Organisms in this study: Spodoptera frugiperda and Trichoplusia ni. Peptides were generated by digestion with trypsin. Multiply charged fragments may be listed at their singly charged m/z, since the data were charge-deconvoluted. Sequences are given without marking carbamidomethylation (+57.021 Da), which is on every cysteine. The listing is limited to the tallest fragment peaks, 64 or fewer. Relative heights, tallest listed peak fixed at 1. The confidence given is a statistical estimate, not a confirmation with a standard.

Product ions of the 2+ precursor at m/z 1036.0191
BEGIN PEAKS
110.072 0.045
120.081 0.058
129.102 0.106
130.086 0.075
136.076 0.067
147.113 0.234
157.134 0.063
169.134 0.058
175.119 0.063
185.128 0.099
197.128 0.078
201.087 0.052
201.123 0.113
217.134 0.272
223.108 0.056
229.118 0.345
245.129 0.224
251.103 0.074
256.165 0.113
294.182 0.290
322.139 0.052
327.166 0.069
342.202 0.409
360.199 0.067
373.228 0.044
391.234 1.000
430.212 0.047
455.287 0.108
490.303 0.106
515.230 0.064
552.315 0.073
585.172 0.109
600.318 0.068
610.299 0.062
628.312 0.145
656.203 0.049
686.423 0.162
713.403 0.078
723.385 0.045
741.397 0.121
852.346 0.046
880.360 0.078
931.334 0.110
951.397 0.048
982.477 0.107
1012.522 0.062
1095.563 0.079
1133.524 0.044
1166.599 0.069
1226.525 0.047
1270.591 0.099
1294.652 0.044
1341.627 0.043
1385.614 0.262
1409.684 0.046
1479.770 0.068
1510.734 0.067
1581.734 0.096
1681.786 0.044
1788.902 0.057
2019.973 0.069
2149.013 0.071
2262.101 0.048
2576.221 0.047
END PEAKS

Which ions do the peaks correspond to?
147.113  y1
294.182  y2
391.234  y3
490.303  y4
686.423  y6
1133.524  y10
1341.627  y12
229.118  b2
342.202  b3
455.287  b4
1270.591  b11
1385.614  b12
1581.734  b14
129.102  y1-H2O
130.086  y1-NH3
201.123  a2
169.134  int. PV-CO
197.128  int. PV
217.134  int. PF-CO
245.129  int. PF
110.072  H immonium
120.081  F immonium

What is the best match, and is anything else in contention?
DLLIFQAHGDCDPVVPFK
Match confidence: 0.99

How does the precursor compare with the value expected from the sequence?
-0.4 ppm, based on a calculated m/z of 1036.0195.